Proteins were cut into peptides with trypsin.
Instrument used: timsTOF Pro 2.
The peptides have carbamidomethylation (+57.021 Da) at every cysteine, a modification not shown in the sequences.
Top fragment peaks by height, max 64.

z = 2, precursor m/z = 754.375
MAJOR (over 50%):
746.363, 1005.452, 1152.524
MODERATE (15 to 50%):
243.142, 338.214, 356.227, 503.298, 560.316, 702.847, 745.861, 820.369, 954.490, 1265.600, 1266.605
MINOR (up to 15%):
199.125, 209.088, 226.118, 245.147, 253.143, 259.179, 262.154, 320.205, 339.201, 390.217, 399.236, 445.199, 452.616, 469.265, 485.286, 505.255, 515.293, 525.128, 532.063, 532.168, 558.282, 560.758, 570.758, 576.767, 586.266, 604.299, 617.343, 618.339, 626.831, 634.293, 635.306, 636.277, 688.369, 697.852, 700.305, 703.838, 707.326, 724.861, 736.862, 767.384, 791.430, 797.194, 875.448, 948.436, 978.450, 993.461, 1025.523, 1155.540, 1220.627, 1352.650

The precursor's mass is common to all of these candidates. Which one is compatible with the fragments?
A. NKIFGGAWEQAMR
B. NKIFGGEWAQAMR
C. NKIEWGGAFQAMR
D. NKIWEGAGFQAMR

A, i.e. NKIFGGAWEQAMR. Matched b and y ions per candidate: 14 for A, 11 for B, 6 for C and 6 for D.

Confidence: very strong, 99%
Identified fragments:
226.118  b2-NH3+
243.142  b2+
338.214  b3-H2O+
339.201  b3-NH3+
356.227  b3+
485.286  b4-H2O+
503.298  b4+
505.255  y4+
560.316  b5+
576.767  y10++
617.343  b6+
634.293  y5+
688.369  b7+
745.861  prec-NH3++
746.363  prec-NH3++ isotope
820.369  y6+
948.436  y8+
1005.452  y9+
1152.524  y10+
1265.600  y11+
1266.605  y11+ isotope